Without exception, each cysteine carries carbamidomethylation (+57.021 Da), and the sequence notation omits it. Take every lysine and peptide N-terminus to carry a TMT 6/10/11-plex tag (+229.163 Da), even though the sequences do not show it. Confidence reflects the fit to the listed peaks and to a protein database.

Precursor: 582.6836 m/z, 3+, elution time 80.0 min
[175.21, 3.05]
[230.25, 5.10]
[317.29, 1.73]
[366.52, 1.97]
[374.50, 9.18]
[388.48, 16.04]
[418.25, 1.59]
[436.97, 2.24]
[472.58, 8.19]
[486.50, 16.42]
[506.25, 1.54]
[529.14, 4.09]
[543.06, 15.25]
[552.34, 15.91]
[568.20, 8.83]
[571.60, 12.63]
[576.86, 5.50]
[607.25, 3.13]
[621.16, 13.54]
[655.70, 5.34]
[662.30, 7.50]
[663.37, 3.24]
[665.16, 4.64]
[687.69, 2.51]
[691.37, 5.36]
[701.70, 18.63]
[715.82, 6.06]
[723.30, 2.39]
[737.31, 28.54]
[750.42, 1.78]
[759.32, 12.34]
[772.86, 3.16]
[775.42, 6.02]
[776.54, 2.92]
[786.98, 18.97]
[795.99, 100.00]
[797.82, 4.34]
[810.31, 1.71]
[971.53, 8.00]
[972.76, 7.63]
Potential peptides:
- STKPVIGVCAVR[Deamidated] (confidence 0.35)
Peak annotations: y9^2 or b5^2 = 486.50 | y7^2 or b3^2 = 388.48 | b6^2 = 543.06 | b8^2 = 621.16 | b7^2 = 571.60 | y9 or b5 = 971.53 | y6 = 662.30 | precursor-H2O^3 = 576.86 | y10^2 = 665.16 | y6 M+1 = 663.37 | b4^2 = 436.97 | b2 = 418.25 | y4 = 506.25

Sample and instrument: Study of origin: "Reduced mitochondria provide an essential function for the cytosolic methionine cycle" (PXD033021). The sample derives from Paratrimastix pyriformis. Experimental condition: material: cells; tmt channels: differential centrifugation subcellular fractions (LOPIT). Protein cleavage by trypsin. Mass spectrometer Orbitrap Fusion, fragmentation CID. Fragment tolerance: 0.5 m/z.